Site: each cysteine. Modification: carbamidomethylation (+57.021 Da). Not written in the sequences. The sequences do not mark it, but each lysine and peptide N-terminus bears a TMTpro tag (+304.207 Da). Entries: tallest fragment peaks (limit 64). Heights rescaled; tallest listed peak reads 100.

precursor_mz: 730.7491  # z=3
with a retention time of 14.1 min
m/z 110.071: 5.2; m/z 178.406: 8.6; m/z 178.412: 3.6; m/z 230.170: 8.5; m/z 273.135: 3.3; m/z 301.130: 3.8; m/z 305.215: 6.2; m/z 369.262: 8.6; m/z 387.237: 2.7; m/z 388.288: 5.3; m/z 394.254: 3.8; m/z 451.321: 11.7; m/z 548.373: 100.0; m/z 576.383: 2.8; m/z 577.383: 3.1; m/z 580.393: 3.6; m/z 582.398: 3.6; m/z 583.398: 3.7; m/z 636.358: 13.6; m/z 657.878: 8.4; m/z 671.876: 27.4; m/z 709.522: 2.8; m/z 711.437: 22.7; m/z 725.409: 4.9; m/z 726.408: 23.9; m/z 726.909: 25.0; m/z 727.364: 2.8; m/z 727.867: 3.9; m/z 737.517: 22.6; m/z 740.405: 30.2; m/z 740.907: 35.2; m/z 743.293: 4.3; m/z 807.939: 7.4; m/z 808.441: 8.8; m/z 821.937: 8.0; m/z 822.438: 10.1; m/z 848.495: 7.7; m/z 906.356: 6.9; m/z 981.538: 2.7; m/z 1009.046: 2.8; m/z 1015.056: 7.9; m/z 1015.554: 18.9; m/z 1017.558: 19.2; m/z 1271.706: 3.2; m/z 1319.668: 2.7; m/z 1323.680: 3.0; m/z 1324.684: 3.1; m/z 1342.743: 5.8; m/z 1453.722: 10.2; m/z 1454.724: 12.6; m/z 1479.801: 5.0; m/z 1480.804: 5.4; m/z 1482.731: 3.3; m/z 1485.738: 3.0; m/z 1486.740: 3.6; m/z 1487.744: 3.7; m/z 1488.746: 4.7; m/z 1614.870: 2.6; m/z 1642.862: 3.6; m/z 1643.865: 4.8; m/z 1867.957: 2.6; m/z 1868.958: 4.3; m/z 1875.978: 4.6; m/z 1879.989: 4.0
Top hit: KPYCNAHYPK [99%]
Formula: C82[13C]21H159N19[15N]6O24S
Mass error: +0.8 ppm
Intensity explained: 63%
Bonds covered: 6 of 9
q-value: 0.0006
Residues the ladder does not order: P2-N5
Explained peaks:
- 110.071: immonium H
- 273.135: int. HY-CO
- 301.130: int. HY
- 305.215: whole tag
- 369.262: b1++
- 451.321: y1
- 548.373: y2
- 636.358: b5++
- 671.876: b6++
- 709.522: a1
- 711.437: y3
- 727.364: y9++
- 727.867: y9++ isotope
- 737.517: b1
- 740.405: b7++
- 740.907: b7++ isotope
- 743.293: int. PYCNAH
- 821.937: b8++
- 822.438: b8++ isotope
- 848.495: y4
- 1271.706: b5
- 1342.743: b6
- 1453.722: y9
- 1454.724: y9 isotope
- 1479.801: b7
- 1480.804: b7 isotope
- 1614.870: a8
- 1642.862: b8
- 1643.865: b8 isotope

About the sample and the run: Species sampled: Homo sapiens. Recorded for this sample: strain: HCT116; material: cell lysate; extract: soluble fraction after 48-58 °C heat gradient; multiplexed treatments: water control, O-acetyl-ADP-ribose, ADP-ribose, nicotinamide, NAD, AMP (1 mM each). Protease used: trypsin. Which instrument and fragmentation? Orbitrap Fusion Lumos and HCD.